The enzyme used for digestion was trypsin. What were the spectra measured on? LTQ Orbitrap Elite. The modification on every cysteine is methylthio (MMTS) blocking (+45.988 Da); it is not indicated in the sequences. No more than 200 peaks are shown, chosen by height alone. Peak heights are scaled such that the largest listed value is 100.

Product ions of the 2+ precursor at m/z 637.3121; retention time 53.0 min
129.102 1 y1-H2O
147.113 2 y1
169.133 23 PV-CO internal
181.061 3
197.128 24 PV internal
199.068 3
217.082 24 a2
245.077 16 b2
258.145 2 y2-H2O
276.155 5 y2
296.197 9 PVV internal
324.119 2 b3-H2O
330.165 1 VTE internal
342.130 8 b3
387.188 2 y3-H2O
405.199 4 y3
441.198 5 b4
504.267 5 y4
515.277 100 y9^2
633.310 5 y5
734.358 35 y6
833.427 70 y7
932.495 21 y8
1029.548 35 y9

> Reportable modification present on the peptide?
No reportable modification.

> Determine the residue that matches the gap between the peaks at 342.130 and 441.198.
Gap 99.068: valine (V), residue mass 99.068.

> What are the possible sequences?
DEPVVTEVEEK (almost certain, 99%)

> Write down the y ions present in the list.
y1, y2, y3, y4, y5, y6, y7, y8 and y9.